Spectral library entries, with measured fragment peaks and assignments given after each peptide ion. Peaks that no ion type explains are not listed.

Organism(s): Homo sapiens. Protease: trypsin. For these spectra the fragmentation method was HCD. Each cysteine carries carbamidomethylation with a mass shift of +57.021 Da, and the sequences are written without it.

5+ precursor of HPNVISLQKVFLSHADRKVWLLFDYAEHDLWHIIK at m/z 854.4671
- 110.07 [68] <H immonium>
- 129.10 [42] <y(1)-H2O>
- 147.11 [14] <y(1)>
- 212.10 [13] <internal PN>
- 235.12 [50] <b(2)>
- 260.20 [26] <y(2)>
- 311.17 [16] <internal PNV>
- 331.15 [11] <b(3)-H2O>
- 373.28 [11] <y(3)>
- 510.34 [11] <y(4)>
- 531.30 [19] <y(8)²⁺>
- 549.83 [14] <b(10)-H2O²⁺>
- 558.83 [9] <b(10)²⁺>
- 561.32 [8] <b(5)>
- 630.34 [10] <b(6)-H2O>
- 648.35 [10] <b(6)>
- 696.42 [9] <y(5)>
- 712.87 [21] <y(11)²⁺>
- 743.42 [10] <b(7)-H2O>
- 761.43 [9] <b(7)>
- 809.51 [10] <y(6)>
- 850.87 [22] <precursor-H2O⁵⁺>
- 851.07 [68] <precursor-NH3⁵⁺>
- 851.27 [100] <precursor-NH3⁵⁺ 13C>
- 851.46 [97] <precursor-NH3⁵⁺ 13C2>
- 851.67 [69] <precursor-NH3⁵⁺ 13C3>
- 871.48 [12] <b(8)-H2O>
- 889.49 [24] <b(8)>
- 924.53 [17] <y(7)>
- 1002.54 [8] <y(24)³⁺>
- 1051.56 [21] <y(25)³⁺>
- 1061.59 [13] <y(8)>
- 1084.58 [10] <y(26)³⁺>
- 1084.91 [25] <y(26)³⁺ 13C>
- 1190.63 [7] <y(9)>
Estimated probability: 0.99

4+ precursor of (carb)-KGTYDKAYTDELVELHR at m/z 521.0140
- 175.12 [41] <y(1)>
- 201.12 [64] <internal VE-CO>
- 207.11 [8] <internal AY-CO>
- 217.08 [25] <internal TD>
- 229.12 [21] <internal VE>
- 235.11 [8] <internal AY>
- 245.08 [20] <internal DE>
- 312.18 [27] <y(2)>
- 328.11 [8] <internal TDE-H2O>
- 336.16 [24] <internal AYT>
- 346.12 [24] <internal TDE>
- 425.26 [49] <y(3)>
- 439.25 [9] <y(7)-H2O²⁺>
- 459.21 [19] <internal TDEL>
- 505.77 [20] <y(8)²⁺>
- 509.91 [7] <b(13)³⁺>
- 554.30 [100] <y(4)>
- 556.29 [22] <y(9)²⁺>
- 556.79 [22] <y(9)²⁺ 13C>
- 637.82 [20] <y(10)²⁺>
- 653.37 [83] <y(5)>
- 664.34 [7] <y(11)-H2O²⁺>
- 719.33 [48] <b(6)-NH3>
- 766.45 [39] <y(6)>
- 790.37 [43] <b(7)-NH3>
- 807.39 [8] <b(7)>
- 895.49 [20] <y(7)>
- 1010.52 [31] <y(8)>
- 1111.57 [18] <y(9)>
Estimated probability: 0.99

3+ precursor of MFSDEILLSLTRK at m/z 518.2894
- 102.06 [22] <E immonium>
- 104.05 [74] <M immonium>
- 120.08 [63] <F immonium>
- 129.10 [18] <y(1)-H2O>
- 147.11 [22] <y(1)>
- 251.12 [90] <a(2)>
- 279.12 [6] <b(2)>
- 332.11 [43] <internal SDE>
- 404.26 [13] <y(3)>
- 445.20 [20] <internal SDEI>
- 479.18 [11] <internal FSDE>
- 536.84 [12] <y(9)²⁺>
- 604.38 [100] <y(5)>
- 637.87 [50] <y(11)²⁺>
- 711.41 [34] <y(12)²⁺>
- 717.47 [79] <y(6)>
- 830.55 [63] <y(7)>
- 943.63 [14] <y(8)>
Estimated probability: 0.99